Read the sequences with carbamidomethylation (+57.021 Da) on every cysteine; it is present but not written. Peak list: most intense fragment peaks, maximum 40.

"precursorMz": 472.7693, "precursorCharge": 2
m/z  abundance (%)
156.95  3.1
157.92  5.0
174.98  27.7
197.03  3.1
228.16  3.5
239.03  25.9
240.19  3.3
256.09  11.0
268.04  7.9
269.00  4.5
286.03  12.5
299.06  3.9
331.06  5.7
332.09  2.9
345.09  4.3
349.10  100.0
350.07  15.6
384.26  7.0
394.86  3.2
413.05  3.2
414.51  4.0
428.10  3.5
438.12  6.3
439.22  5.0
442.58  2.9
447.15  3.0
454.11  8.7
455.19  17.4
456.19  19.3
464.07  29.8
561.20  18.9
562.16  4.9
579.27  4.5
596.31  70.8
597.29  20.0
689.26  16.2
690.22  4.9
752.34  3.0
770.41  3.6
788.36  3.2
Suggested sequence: VRKPDSSR (prob. 0.99)
Mods: none
Molecular formula: C38H69N15O13
Mass error: +4.4 ppm
Intensity explained: 71%
Backbone bonds with an ion: 4 of 7
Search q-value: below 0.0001
Peak labels: y1-18 (156.95), y1-17 (157.92), y1 (174.98), a2 (228.16), b2-17 (239.03), b2 (256.09), y3-18 (331.06), y6^2 (345.09), y3 (349.10), y3 iso1 (350.07), b3 (384.26), y4-17 (447.15), y5 (561.20), y5 iso1 (562.16), b5-17 (579.27), b5 (596.31), b5 iso1 (597.29), y6 (689.26), y6 iso1 (690.22), b7-18 (752.34), b7 (770.41)

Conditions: Sample from Escherichia coli. The proteins were cleaved with trypsin. MS instrument: LTQ Orbitrap Elite | fragmentation: CID. Fragments were measured at unit resolution, so match them within 0.5 m/z.